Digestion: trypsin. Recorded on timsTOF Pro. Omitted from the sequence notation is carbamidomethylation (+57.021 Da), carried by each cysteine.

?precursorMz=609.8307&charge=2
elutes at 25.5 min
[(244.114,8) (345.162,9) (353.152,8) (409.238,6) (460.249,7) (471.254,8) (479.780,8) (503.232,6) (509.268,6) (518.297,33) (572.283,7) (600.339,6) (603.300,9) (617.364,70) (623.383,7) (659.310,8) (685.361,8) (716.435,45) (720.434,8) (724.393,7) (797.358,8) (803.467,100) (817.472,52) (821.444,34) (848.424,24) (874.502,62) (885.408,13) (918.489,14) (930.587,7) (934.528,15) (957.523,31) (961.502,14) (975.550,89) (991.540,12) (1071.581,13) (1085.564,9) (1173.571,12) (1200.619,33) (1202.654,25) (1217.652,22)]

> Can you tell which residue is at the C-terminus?
K, lysine.

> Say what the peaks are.
518.297 y5
617.364 y6 +V
716.435 y7 +V
803.467 y8 +S
874.502 y9 +A
975.550 y10 +T
244.114 b2 +GW
345.162 b3 +T
503.232 b5 +AS
600.339 y6-NH3

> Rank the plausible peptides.
GWTASVVGNISK
Assignment confidence: confident
Alternatives: none

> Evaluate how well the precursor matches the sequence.
The theoretical value, m/z 609.8275, yields a relative error of +5.3 ppm.

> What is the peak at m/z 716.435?
Peak at m/z 716.435, assigned y7: the last 7 residues (VVGNISK), charge 1+.

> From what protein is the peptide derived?
Protein arginine N-methyltransferase (L914_19017, W2FT94), residues 108 to 119 (other genes whose proteins hold it: 2).

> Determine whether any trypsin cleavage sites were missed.
None present.